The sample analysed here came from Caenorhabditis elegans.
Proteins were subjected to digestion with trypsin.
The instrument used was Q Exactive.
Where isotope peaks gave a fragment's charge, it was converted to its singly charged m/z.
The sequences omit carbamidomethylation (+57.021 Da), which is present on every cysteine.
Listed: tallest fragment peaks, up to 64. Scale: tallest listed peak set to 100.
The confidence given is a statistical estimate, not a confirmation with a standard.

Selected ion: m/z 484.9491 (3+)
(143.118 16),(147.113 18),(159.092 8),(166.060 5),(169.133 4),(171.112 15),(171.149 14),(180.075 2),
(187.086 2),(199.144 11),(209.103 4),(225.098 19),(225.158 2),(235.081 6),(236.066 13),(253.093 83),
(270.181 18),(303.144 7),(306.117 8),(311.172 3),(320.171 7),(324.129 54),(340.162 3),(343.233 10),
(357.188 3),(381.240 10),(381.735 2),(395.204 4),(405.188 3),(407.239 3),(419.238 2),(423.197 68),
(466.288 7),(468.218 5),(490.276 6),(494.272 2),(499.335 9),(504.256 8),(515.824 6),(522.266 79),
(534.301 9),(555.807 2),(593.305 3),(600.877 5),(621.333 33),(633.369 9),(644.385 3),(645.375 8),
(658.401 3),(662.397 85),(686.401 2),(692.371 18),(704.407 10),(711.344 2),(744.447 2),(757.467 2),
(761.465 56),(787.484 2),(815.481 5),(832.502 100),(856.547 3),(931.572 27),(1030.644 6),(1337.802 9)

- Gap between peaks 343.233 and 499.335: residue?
  The separation is 156.102, consistent with arginine (R) at residue mass 156.101.

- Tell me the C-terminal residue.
  K (lysine).

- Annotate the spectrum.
  int(AV-CO) 143.118; y1 147.113; int(AV) 171.112; int(VV-CO) 171.149; int(VV) 199.144; int(HA) 209.103; a2 225.098; b2-H2O 235.081; b2 253.093; int(AVV) 270.181; b3-H2O 306.117; b6++ 311.172; int(YR) 320.171; b3 324.129; y3 343.233; y6++ 381.240; a4 395.204; b4-H2O 405.188; int(HAVV) 407.239; int(VYR) 419.238; b4 423.197; y8++ 466.288; int(AVYR) 490.276; a5 494.272; y4 499.335; b5-H2O 504.256; y9++ 515.824; b5 522.266; b10++ 555.807; y11++ 600.877; b6 621.333; y5-NH3 645.375; y5 662.397; b7 692.371; y6 761.465; y7-NH3 815.481; y7 832.502; y8 931.572; y9 1030.644; y12 1337.802

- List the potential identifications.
  1) DHAVVVAVYRPVK: 99%

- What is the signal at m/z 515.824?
  m/z 515.824: y9++, the last 9 residues (VVAVYRPVK), charge 2+.

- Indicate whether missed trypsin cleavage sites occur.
  No missed sites.